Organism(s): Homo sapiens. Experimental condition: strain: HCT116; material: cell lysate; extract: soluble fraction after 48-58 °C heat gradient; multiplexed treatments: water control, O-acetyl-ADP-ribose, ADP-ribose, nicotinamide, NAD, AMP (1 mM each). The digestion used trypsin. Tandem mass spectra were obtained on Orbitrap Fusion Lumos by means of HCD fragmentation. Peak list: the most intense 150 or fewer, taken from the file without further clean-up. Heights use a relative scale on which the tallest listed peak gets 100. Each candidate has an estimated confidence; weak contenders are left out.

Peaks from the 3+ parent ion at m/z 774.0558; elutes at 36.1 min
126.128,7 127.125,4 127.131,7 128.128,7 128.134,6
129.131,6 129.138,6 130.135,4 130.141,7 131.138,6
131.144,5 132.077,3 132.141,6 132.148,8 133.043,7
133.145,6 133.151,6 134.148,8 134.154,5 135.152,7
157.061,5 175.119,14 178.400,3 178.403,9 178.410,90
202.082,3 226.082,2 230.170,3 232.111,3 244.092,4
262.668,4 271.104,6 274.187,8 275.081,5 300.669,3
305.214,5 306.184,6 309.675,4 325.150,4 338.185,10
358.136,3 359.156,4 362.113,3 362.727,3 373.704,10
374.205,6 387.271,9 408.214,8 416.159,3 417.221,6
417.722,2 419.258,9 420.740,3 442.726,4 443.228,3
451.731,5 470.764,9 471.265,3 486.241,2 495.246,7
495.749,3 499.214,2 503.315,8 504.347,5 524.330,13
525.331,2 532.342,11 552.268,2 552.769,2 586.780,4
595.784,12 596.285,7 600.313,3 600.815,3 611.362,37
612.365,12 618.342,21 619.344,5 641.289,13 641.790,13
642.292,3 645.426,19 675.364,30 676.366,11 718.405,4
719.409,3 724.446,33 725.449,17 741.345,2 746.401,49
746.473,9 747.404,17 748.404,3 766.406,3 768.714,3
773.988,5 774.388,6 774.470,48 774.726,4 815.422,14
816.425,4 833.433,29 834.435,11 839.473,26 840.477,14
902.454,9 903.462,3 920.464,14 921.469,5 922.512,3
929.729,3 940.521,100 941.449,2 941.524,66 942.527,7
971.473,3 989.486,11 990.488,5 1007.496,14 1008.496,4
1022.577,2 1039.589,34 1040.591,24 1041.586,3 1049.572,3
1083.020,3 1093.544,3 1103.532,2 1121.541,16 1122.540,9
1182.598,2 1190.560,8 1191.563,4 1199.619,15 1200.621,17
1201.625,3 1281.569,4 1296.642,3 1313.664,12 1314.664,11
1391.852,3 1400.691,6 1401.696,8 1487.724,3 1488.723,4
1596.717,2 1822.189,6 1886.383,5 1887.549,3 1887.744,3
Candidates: {"(tmtpro)-PTDGASSSNC(cam)VTDISHLVR": 0.99}
Formula: C89[13C]7H159N27[15N]2O35S | Precursor mass error: +0.3 ppm | Backbone bonds with an ion: 17 of 18 | Measured neutral mass: 2319.146 Da | Order not shown by the fragments: P1-T2
Assignments: 940.521 = y8, 941.524 = y8 isotope, 746.401 = b5, 611.362 = y5, 1039.589 = y9, 724.446 = y6, 675.364 = b4, 833.433 = b6, 839.473 = y7, 1040.591 = y9 isotope, 618.342 = b3, 1200.621 = y10 isotope, 747.404 = b5 isotope, 725.449 = y6 isotope, 1121.541 = b9, 1199.619 = y10, 840.477 = y7 isotope, 920.464 = b7, 175.119 = y1, 1007.496 = b8, 815.422 = b6-H2O, 524.330 = y4, 612.365 = y5 isotope, 1313.664 = y11, 834.435 = b6 isotope, 1314.664 = y11 isotope, 676.366 = b4 isotope, 989.486 = b8-H2O, 338.185 = internal ISH, 902.454 = b7-H2O, 470.764 = y8++, 1122.540 = b9 isotope, 387.271 = y3, 503.315 = b2, 1401.696 = y12 isotope, 132.148 = tag reporter, 134.148 = tag reporter, 274.187 = y2, 942.527 = y8 2nd isotope, 133.043 = imm C(cam), 128.128 = tag reporter, 127.131 = tag reporter, 126.128 = tag reporter, 130.141 = tag reporter, 135.152 = tag reporter, 132.141 = tag reporter, 129.138 = tag reporter, 133.151 = tag reporter, 131.138 = tag reporter, 129.131 = tag reporter, 133.145 = tag reporter, 306.184 = y5++, 128.134 = tag reporter, 1400.691 = y12, 921.469 = b7 isotope, 305.214 = tag ion, 990.488 = b8-H2O isotope, 131.144 = tag reporter, 619.344 = b3 isotope, 275.081 = internal NC(cam), 134.154 = tag reporter, 1281.569 = b10, 816.425 = b6-H2O isotope, 718.405 = a5, 1488.723 = y13 isotope, 130.135 = tag reporter, 127.125 = tag reporter, 1008.496 = b8 isotope, 262.668 = y4++, 244.092 = internal DGA, 471.265 = y8++ isotope, 1487.724 = y13, 600.815 = y10++ isotope, 362.727 = y6++, 922.512 = y8-H2O, 202.082 = internal SN, 1041.586 = y9 2nd isotope, 1296.642 = y11-NH3, 1093.544 = a9, 748.404 = b5 2nd isotope, 362.113 = internal SNC(cam), 903.462 = b7-H2O isotope, 600.313 = y10++, 1201.625 = y10 2nd isotope, 719.409 = a5 isotope, 1596.717 = b13, 1182.598 = y10-NH3, 525.331 = y4 isotope, 1103.532 = b9-H2O